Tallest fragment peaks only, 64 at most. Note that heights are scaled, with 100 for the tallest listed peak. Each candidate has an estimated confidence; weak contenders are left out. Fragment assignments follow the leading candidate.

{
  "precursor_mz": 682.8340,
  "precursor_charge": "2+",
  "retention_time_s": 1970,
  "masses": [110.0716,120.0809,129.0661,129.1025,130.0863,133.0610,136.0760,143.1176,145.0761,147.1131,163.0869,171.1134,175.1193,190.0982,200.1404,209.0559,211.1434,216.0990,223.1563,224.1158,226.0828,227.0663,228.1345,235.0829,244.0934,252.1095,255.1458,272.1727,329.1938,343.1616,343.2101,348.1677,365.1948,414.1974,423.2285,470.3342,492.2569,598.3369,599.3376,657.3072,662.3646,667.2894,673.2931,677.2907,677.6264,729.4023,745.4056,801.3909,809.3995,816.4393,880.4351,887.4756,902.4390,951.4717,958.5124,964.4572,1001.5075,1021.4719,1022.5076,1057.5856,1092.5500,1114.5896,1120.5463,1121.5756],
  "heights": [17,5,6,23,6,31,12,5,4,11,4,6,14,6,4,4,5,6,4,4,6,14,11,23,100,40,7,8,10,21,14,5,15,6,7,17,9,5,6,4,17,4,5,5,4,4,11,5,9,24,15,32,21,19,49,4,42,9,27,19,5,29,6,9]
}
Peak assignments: 175.1193 is y1 +R | 272.1727 is y2 +P | 329.1938 is y3 +G | 492.2569 is y4 +Y | 662.3646 is y6 +GI | 809.3995 is y7 +M(+15.99) | 880.4351 is y8 +A | 951.4717 is y9 +A | 1022.5076 is y10 +A | 1121.5756 is y11 +V | 244.0934 is b2 +DQ | 343.1616 is b3 +V | 414.1974 is b4 +A | 255.1458 is y2-NH3 | 816.4393 is y8-CH4SO | 887.4756 is y9-CH4SO | 958.5124 is y10-CH4SO | 1057.5856 is y11-CH4SO | 226.0828 is b2-H2O | 227.0663 is b2-NH3 | 216.0990 is a2 | 136.0760 is Y immonium
Putative IDs:
1. DQVAAAM(+15.99)GIYGPR (99%)
Modifications: oxidation on M7 | Bond coverage: 10 of 12 | Observed mass: 1363.653 Da

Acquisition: The protease used was trypsin. The spectra were recorded with HCD fragmentation.